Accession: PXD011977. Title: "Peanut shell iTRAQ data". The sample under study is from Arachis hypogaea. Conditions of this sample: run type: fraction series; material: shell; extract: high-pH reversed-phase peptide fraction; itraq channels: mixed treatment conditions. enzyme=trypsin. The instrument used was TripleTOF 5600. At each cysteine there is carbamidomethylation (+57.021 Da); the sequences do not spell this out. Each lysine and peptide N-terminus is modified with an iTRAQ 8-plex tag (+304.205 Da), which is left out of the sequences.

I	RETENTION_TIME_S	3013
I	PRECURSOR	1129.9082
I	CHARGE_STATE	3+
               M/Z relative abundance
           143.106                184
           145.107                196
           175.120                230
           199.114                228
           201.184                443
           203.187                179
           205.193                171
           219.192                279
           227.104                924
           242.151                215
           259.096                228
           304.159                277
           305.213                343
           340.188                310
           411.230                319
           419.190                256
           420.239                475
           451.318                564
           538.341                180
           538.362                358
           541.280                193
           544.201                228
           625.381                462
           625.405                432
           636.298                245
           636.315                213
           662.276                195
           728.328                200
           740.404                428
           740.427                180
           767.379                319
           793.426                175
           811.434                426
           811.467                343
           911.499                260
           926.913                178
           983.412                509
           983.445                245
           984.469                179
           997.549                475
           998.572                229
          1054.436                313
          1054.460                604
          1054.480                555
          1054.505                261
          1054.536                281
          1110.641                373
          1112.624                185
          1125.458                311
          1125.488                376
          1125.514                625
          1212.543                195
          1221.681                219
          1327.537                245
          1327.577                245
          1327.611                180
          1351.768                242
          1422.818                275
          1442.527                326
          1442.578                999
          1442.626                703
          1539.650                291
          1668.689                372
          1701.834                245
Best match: DTDMSEAASDDPELALALQLSVADSSK (99%)
Mods: only the fixed ones; Mass error: +4.9 ppm; Share of listed intensity explained: 42%; Bond coverage: 19 of 26; Observed mass: 3386.703 Da
Peak labels:
305.213 → tag ion
340.188 → int. PEL
420.239 → b1
451.318 → y1
538.341 → y2
625.381 → y3
636.315 → b3
740.404 → y4
793.426 → y5-H2O
811.434 → y5
983.445 → b6
997.549 → y7
1054.460 → b7
1110.641 → y8
1125.514 → b8
1212.543 → b9
1221.681 → y9-NH3
1327.577 → b10
1351.768 → y10
1422.818 → y11
1442.578 → b11
1539.650 → b12
1668.689 → b13